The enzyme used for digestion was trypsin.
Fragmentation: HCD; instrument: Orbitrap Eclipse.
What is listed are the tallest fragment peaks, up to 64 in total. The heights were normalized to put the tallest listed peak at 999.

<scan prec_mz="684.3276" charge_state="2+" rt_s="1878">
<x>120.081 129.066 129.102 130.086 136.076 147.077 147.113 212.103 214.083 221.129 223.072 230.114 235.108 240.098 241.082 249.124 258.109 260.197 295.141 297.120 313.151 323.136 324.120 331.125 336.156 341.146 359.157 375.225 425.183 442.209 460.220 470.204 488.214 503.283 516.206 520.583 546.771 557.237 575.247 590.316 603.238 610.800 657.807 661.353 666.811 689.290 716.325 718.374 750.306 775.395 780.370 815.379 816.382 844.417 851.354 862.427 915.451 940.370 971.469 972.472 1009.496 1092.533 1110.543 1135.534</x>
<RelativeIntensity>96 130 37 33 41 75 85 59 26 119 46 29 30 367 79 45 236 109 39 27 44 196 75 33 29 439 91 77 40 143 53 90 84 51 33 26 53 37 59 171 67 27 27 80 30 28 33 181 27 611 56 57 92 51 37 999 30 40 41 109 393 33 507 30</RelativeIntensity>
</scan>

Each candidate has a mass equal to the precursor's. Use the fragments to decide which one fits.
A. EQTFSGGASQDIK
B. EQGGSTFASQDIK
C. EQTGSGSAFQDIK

EQTFSGGASQDIK, listed as A.

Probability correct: 0.99
Assigned peaks:
imm. F: 120.081
internal GA: 129.066
y1-H2O: 129.102
y1-NH3: 130.086
y1: 147.113
internal TF-CO: 221.129
a2: 230.114
internal FS: 235.108
b2-H2O: 240.098
b2-NH3: 241.082
internal TF: 249.124
b2: 258.109
y2: 260.197
internal SQD: 331.125
internal TFS: 336.156
b3-H2O: 341.146
b3: 359.157
y3: 375.225
b4-H2O: 488.214
y4: 503.283
y11-H2O 2+: 546.771
b5-H2O: 575.247
y5: 590.316
y12-H2O 2+: 610.800
y6: 661.353
b7-H2O: 689.290
y7: 718.374
y8: 775.395
y9-H2O: 844.417
y9: 862.427
y10: 1009.496
y11-H2O: 1092.533
y11: 1110.543